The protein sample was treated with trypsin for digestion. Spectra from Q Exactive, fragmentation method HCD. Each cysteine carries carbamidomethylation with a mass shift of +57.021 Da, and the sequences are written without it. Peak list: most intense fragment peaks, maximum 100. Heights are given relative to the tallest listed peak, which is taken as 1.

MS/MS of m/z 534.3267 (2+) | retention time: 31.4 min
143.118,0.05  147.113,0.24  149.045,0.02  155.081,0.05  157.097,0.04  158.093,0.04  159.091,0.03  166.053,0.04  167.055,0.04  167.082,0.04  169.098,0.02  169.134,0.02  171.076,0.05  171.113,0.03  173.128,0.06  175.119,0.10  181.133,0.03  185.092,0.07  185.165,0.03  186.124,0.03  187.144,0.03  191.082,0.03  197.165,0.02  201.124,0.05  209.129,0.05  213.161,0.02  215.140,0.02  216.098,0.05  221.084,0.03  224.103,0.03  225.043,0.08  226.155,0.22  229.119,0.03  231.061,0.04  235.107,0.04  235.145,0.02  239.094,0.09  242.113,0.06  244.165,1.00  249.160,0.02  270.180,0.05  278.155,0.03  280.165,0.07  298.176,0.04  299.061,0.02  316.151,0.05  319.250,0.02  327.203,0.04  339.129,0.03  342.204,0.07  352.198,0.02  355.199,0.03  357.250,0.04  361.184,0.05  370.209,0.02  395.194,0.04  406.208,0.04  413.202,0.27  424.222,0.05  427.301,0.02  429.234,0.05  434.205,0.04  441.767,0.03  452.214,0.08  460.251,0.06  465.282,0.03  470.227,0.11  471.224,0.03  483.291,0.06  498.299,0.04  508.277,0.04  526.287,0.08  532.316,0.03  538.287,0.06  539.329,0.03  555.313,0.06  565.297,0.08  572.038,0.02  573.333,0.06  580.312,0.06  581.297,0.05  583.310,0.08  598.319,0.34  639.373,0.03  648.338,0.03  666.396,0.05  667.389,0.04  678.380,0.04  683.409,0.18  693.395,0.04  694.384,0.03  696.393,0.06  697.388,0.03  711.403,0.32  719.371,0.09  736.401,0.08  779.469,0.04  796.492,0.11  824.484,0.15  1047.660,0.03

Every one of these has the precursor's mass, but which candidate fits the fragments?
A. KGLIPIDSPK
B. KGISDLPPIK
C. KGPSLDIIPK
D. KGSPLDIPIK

C, i.e. KGPSLDIIPK.

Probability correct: 0.99
Fragment matches: 147.113 = y1, 169.098 = b2-NH3, 186.124 = b2, 224.103 = GPS-H2O internal, 226.155 = y2-H2O, 242.113 = GPS internal, 244.165 = y2, 280.165 = PSL-H2O internal, 298.176 = PSL internal, 316.151 = SLD internal, 342.204 = LDI internal, 352.198 = b4-H2O, 355.199 = GPSL internal, 357.250 = y3, 370.209 = b4, 413.202 = PSLD internal, 429.234 = SLDI internal, 441.767 = y8 2+, 465.282 = b5-H2O, 483.291 = b5, 526.287 = PSLDI internal, 580.312 = b6-H2O, 581.297 = b6-NH3, 598.319 = b6, 639.373 = PSLDII internal, 683.409 = a7, 693.395 = b7-H2O, 711.403 = b7, 796.492 = a8, 824.484 = b8